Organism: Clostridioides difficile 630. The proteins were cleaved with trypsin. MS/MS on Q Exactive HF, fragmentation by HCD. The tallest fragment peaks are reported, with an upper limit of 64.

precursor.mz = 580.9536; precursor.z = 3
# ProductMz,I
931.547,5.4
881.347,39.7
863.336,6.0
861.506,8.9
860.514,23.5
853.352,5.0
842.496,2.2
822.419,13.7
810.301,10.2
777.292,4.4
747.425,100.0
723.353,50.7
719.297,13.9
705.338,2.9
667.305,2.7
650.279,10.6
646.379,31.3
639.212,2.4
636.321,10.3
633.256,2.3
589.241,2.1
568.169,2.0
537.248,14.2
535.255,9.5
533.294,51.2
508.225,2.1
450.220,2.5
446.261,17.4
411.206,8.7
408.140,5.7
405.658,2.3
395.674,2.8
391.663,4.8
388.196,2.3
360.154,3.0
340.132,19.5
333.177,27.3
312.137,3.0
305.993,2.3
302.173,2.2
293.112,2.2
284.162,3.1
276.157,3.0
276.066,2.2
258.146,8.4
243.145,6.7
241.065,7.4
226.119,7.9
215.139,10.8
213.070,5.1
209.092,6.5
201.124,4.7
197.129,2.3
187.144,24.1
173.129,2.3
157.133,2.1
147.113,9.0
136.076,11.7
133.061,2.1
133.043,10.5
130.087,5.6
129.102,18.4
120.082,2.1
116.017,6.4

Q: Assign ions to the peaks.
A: 129.102 [y1-H2O] | 130.087 [y1-NH3] | 133.043 [C(cam) immonium] | 136.076 [Y immonium] | 147.113 [y1] | 173.129 [internal-LS-CO] | 187.144 [internal-IT-CO] | 197.129 [internal-IT-H2O] | 201.124 [internal-LS] | 215.139 [internal-IT] | 226.119 [b2-NH3] | 243.145 [b2] | 258.146 [y2-H2O] | 276.066 [internal-DC[Carbamidomethyl]] | 276.157 [y2] | 284.162 [internal-TLS-H2O] | 293.112 [internal-YE] | 302.173 [internal-TLS] | 333.177 [y3] | 388.196 [b3-H2O] | 405.658 [b6++] | 408.140 [internal-YED] | 446.261 [y4] | 533.294 [y5] | 535.255 [b4] | 568.169 [internal-YEDC[Carbamidomethyl]] | 633.256 [b5-NH3] | 646.379 [y6] | 650.279 [b5] | 747.425 [y7] | 842.496 [y8-H2O] | 853.352 [a7] | 860.514 [y8] | 863.336 [b7-H2O] | 881.347 [b7] | 931.547 [y9]

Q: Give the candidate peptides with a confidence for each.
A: NKYEDC[Carbamidomethyl]AITLSLGEK
Estimated confidence: secure

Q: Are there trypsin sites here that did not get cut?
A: The count is 1, after K2.

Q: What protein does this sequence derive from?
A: Biotin synthase (bioB1, Q185U5), residues 139 to 153.